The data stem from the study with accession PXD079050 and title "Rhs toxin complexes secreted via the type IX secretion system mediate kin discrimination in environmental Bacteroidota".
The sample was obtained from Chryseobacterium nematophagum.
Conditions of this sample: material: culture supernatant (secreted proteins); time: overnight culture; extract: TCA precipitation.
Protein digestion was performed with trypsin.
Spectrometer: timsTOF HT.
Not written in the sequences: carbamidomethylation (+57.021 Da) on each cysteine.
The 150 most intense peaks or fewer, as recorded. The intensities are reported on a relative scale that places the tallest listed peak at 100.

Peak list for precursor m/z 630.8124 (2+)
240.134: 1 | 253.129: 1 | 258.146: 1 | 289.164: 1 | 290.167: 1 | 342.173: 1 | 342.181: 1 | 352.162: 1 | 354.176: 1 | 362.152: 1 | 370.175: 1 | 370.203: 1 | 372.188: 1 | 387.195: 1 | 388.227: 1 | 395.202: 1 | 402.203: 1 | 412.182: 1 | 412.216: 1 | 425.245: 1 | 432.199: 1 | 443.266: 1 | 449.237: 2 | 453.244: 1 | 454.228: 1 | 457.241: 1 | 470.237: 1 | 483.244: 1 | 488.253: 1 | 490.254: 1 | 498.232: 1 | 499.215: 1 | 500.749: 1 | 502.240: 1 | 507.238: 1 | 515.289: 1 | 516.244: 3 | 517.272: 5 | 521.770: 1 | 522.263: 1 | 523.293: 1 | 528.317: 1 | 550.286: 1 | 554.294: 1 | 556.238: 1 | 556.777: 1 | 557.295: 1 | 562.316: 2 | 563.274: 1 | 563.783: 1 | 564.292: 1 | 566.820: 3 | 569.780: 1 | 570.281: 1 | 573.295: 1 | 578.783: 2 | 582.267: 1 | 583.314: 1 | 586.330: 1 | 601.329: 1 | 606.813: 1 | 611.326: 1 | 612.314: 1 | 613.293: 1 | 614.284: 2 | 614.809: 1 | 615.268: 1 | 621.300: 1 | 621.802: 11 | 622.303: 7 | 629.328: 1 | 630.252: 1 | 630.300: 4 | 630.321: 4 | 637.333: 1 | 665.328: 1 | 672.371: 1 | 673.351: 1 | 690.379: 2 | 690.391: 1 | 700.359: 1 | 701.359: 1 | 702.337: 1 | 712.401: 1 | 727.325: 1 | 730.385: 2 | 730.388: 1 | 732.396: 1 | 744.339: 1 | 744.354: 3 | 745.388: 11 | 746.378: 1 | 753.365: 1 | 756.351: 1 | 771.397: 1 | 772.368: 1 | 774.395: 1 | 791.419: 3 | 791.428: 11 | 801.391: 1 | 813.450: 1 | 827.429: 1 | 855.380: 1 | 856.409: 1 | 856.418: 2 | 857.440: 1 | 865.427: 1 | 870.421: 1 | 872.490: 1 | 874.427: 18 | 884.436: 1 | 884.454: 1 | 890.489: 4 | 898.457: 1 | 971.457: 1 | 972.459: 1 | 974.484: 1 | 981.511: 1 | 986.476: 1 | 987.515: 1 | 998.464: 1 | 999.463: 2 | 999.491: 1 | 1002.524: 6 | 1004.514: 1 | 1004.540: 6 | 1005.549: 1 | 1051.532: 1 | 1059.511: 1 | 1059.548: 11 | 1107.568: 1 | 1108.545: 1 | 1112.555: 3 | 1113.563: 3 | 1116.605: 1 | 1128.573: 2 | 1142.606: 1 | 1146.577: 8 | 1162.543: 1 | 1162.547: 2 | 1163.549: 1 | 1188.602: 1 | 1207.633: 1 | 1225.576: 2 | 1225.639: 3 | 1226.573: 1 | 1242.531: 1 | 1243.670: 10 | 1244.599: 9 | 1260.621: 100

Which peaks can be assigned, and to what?
289.164: y(2)
370.175: b(4)-NH3
387.195: b(4)
388.227: y(3)
498.232: b(5)-H2O
499.215: b(5)-NH3
516.244: b(5)
517.272: y(4)
521.770: y(9)-NH3²⁺
614.284: y(5)-H2O
615.268: y(5)-NH3
621.802: prec-H2O²⁺
622.303: prec-H2O²⁺ iso1
727.325: b(7)-NH3
744.354: b(7)
745.388: y(6)
855.380: b(8)-H2O
856.418: y(7)-H2O
874.427: y(7)
1002.524: y(8)
1059.548: y(9)
1128.573: y(10)-H2O
1146.577: y(10)
1260.621: prec

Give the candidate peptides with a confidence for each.
NSGKEIDEVNR
Certainty: 99%
Likely interfering peptide: EKNVTQINTSK, charge 2, m/z 631.34; its peaks: b(2) 258.146, b(3) 372.188, y(4) 449.237, y(6) 690.379, b(6) 700.359, y(7) 791.428, b(7) 813.450, y(9) 1004.540